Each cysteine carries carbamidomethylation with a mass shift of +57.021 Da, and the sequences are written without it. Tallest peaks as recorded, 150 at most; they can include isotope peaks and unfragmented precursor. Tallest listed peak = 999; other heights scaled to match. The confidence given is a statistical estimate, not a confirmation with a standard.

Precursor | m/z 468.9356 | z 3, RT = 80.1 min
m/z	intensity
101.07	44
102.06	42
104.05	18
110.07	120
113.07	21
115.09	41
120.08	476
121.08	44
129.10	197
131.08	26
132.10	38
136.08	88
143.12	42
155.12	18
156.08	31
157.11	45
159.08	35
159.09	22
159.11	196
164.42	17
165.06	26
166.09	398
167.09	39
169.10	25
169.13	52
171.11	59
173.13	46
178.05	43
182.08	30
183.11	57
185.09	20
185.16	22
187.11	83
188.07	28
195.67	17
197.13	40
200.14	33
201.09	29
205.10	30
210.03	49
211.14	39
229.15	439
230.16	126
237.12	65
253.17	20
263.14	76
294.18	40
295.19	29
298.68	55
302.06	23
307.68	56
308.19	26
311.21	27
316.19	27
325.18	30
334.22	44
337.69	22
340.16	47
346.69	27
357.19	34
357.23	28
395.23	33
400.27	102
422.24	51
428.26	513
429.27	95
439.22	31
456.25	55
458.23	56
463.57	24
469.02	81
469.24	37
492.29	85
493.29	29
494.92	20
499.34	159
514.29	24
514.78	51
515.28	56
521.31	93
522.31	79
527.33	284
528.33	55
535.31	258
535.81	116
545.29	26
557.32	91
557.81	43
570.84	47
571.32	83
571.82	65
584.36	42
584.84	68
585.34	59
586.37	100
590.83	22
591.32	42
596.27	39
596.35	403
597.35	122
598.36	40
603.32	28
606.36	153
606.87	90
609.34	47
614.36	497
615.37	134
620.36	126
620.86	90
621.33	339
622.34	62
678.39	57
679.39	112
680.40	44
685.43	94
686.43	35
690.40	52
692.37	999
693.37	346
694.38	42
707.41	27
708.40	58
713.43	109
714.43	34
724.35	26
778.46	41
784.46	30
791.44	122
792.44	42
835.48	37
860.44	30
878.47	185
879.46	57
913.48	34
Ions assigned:
166.09  y1
237.12  y2
492.29  y4
621.33  y5
692.37  y6
346.69  y6 2+
791.44  y7
878.47  y8
357.23  b3
428.26  b4
527.33  b5
614.36  b6
307.68  b6 2+
713.43  b7
784.46  b8
535.31  b10 2+
584.84  b11 2+
620.36  b12 2+
603.32  y5-H2O
337.69  y6-H2O 2+
253.17  b2-NH3
596.35  b6-H2O
298.68  b6-H2O 2+
400.27  a4
499.34  a5
586.37  a6
685.43  a7
131.08  internal SA-CO
143.12  internal AV-CO
159.08  internal SA
159.11  internal VS-CO
169.10  internal VS-H2O
171.11  internal AV
187.11  internal VS
201.09  internal AE
357.19  internal AER
456.25  internal VAER
102.06  E immonium
120.08  F immonium
121.08  F immonium 13C
167.09  y1 13C
308.19  b6 2+ 13C
429.27  b4 13C
493.29  y4 13C
535.81  b10 2+ 13C
585.34  b11 2+ 13C
597.35  b6-H2O 13C
598.36  b6-H2O 13C2
615.37  b6 13C
620.86  b12 2+ 13C
622.34  y5 13C
693.37  y6 13C
694.38  y6 13C2
792.44  y7 13C
Plausible peptides: {"RISAVSVAERVAF": 0.99}
Mass error: -2.5 ppm
Share of listed intensity explained: 64%
Protein match: ATP-dependent RNA helicase A (DHX9, Q08211)
Species: Homo sapiens
Measured neutral mass: 1403.785 Da
Termini: one end was not made by the enzyme

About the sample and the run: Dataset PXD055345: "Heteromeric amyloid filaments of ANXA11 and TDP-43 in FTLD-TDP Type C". The sample originates from Homo sapiens. Recorded for this sample: material: prefrontal cortex, sarkosyl-insoluble filament extract; clinical group: FTLD-TDP type C; extract: sarkosyl-insoluble, chymotrypsin digest; fraction: 4. Digest: chymotrypsin. Instrument: Q Exactive Plus; fragmentation: HCD.